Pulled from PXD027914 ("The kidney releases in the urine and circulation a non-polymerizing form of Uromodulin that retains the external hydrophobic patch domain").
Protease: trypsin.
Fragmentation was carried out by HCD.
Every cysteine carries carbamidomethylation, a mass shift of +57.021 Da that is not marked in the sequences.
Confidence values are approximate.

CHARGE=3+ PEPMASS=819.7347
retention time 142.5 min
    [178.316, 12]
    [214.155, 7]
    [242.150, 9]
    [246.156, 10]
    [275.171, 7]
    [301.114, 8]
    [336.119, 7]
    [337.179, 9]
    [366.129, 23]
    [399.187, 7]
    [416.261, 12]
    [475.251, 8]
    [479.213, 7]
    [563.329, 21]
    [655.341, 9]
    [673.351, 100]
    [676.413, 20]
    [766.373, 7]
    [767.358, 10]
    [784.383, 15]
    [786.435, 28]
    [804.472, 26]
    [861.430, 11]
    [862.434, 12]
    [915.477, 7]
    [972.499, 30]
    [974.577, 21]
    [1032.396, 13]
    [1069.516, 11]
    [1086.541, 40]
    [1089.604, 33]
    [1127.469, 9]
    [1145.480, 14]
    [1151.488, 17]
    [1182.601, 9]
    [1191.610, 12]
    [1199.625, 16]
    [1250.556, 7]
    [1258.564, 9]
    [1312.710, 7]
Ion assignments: y2 +QK 275.171, y4 +AE 475.251, y6 +PT 673.351, y6++ 337.179, y7 +L 786.435, y8 +E 915.477, y9 +G 972.499, y10 +N 1086.541, y11 +L 1199.625, y12 +L 1312.710, b3 +SDY 366.129, b4 +L 479.213, b8 1032.396, b9 +L 1145.480, b10 +L 1258.564, y6-H2O 655.341, y10-NH3 1069.516, y11-NH3 1182.601, b9-H2O 1127.469, int(NGE) 301.114, int(PTAE) 399.187
Interpretation: SDYLETCYLLLNGELPTAEQK
How sure: almost certain
PTMs: only the fixed ones
Calculated mass: 2456.1781 Da
Mass error: +1.7 ppm
Bond coverage: 12 of 20
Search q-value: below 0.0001
Observed mass: 2456.182 Da